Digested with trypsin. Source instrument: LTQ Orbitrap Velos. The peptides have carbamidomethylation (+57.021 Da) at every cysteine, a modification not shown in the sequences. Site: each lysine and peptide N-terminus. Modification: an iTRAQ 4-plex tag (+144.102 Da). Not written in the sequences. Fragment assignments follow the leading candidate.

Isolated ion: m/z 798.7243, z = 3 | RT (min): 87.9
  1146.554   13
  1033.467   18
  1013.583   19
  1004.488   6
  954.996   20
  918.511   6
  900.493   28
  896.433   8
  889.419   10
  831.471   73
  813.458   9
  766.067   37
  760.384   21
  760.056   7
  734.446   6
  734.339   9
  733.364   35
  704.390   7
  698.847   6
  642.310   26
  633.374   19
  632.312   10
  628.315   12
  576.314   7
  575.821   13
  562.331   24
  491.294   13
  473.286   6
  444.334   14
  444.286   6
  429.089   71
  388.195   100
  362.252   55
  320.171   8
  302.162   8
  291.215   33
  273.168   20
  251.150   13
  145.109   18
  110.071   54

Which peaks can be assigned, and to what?
y1+ +K 291.215
y2+ +A 362.252
y3+ +E 491.294
y4+ +A 562.331
y5+ +A 633.374
y7+ +PT 831.471
b1+ +Q 273.168
b2+ +D 388.195
b4+ +PF 632.312
b5+ +Q 760.384
b6+ +E 889.419
b8+ +SG 1033.467
b9+ +L 1146.554
b10++ +H 642.310
b11++ +L 698.847
y3-H2O+ 473.286
y7-H2O+ 813.458
y8-H3PO4+ 900.493
y9-H3PO4+ 1013.583
y10-H3PO4++ 575.821
y13-H3PO4++ 704.390
y17-H3PO4++ 954.996
b12-H3PO4++ 733.364
p-H3PO4+++ 766.067
int(LH) 251.150
Imm-H 110.071
whole tag 145.109
y10-H3PO4++ iso1 576.314

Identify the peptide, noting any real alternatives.
QDPFQESGLHLS[Phospho]PTAAEAK - 99%

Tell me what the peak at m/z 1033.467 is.
The peak at m/z 1033.467 is b8+: the first 8 residues (QDPFQESG), charge 1+.

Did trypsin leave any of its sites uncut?
No, none.